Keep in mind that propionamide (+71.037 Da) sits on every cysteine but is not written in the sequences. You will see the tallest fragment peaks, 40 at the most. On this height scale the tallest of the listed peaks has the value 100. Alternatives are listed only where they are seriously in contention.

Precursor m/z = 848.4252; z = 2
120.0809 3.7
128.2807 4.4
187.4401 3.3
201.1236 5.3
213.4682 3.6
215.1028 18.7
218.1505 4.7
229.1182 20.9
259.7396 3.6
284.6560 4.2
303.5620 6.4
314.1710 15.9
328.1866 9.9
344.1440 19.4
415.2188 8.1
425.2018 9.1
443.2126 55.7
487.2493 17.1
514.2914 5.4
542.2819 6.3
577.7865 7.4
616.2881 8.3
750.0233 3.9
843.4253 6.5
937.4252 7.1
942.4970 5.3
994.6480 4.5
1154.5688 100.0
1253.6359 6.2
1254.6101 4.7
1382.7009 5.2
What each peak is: y2 +AK 218.1505, y5 +GPD 487.2493, y6 +E 616.2881, y8 +NI 843.4253, y9 +V 942.4970, y11 +PD 1154.5688, y11^2 577.7865, y12 +V 1253.6359, y13 +E 1382.7009, b2 +VD 215.1028, b3 +V 314.1710, b4 +E 443.2126, b5 +V 542.2819, y2-NH3 201.1236, b4-H2O 425.2018, a4 415.2188, internal VE 229.1182, internal VEV 328.1866, internal DVE 344.1440
Peptide call: VDVEVPDVNIEGPDAK
Confidence: strong
Other possibilities: VDIDVPDVNIEGPDAK [very weak]
Molecular formula: C73H118N18O28
Theoretical neutral mass: 1694.8363 Da
Intensity explained: 86%
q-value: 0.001
From protein: AHNAK nucleoprotein (AHNAK, A0A3Q1NE82)
Protein's organism: Bos taurus

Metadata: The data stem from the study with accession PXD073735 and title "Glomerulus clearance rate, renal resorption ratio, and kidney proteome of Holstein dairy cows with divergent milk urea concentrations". Source species: Bos taurus. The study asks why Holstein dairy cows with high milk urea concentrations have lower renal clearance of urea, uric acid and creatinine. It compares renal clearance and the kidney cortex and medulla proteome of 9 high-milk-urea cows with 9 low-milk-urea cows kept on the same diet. Sample conditions: strain: German Holstein; material: kidney cortex and medulla; medium: total mixed ration, 15% crude protein. Proteolysis was carried out with trypsin. Instrument = Q Exactive HF.